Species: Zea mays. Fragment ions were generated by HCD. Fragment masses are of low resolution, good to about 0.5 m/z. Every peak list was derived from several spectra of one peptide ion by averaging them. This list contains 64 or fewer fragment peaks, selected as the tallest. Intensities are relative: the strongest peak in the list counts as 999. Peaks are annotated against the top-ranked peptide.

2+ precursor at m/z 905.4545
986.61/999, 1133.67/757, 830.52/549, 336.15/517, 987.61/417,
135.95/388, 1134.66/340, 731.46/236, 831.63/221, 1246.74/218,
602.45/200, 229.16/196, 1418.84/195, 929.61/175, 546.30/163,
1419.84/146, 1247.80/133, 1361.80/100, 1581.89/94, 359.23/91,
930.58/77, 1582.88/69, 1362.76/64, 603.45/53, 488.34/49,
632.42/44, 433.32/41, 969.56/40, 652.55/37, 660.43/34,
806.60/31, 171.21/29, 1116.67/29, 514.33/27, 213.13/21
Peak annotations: 229.16 (b2) | 359.23 (y3) | 488.34 (y4) | 546.30 (b5-H2O) | 602.45 (y5) | 603.45 (y5 isotope) | 660.43 (b6-NH3) | 731.46 (y6) | 806.60 (b7-H2O) | 830.52 (y7) | 831.63 (y7 isotope) | 929.61 (y8) | 930.58 (y8 isotope) | 969.56 (y9-NH3) | 986.61 (y9) | 987.61 (y9 isotope) | 1116.67 (y10-NH3) | 1133.67 (y10) | 1134.66 (y10 isotope) | 1246.74 (y11) | 1247.80 (y11 isotope) | 1361.80 (y12) | 1362.76 (y12 isotope) | 1418.84 (y13) | 1419.84 (y13 isotope) | 1581.89 (y14) | 1582.88 (y14 isotope)
Interpretation: EVYGDLFGVVENELAR
Confidence: high
Modified residues: none
Elemental formula: C81H124N20O27
Calculated monoisotopic mass: 1808.8945 Da